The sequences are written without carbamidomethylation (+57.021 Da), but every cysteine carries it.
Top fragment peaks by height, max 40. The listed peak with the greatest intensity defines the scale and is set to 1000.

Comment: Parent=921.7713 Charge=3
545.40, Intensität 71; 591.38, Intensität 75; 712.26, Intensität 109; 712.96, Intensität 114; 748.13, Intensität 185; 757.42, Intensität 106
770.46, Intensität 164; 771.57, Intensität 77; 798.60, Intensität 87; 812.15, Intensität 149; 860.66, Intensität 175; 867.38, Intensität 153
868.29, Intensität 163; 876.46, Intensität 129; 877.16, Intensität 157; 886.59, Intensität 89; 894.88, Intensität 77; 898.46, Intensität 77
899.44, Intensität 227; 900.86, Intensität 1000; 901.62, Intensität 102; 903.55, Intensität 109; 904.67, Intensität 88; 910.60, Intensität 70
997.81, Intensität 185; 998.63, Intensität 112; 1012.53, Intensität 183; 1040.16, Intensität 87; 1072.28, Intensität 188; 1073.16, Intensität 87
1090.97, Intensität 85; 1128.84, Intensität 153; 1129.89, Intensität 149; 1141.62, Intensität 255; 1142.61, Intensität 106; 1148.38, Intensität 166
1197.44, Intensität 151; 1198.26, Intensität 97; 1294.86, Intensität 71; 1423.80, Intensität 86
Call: ALGEHLFEHFIEAKEIEWDM[Oxidation]FR
P(correct): 98%
PTMs: oxidation on M20
Calculated mass: 2762.3163 Da
Matched intensity: 52%
Protein match: Glutamine synthetase (glnA, P12425)
Position in protein: 408-429
Organism: Bacillus subtilis
Order taken from the database: G3-E4, F7-F10, M20-R22
Ion assignments: b10 2+ (591.38); b12 2+ (712.26); b13 2+ (748.13); y5 (770.46); y5 M+1 (771.57); y18 3+ (798.60); b14 2+ (812.15); y20 3+ (860.66); b15 2+ (876.46); y21 3+ (898.46); y6 (899.44); b17 2+ (997.81); y7 (1012.53); y16 2+ (1072.28); b18 2+ (1090.97); y17 2+ (1128.84); y8 (1141.62); y8 M+1 (1142.61); b19 2+ (1148.38); y18 2+ (1197.44); b11 (1294.86); b12 (1423.80)

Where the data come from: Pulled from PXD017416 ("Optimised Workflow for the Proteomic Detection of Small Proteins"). Source species: Bacillus subtilis subsp. subtilis str. 168. The sample: strain: 168 trp+; material: cells (intracellular proteins); extract: Arg-C digest; method: LTQ Orbitrap Elite, CID. Acquired with CID fragmentation. Fragment m/z values are accurate only to about 0.5.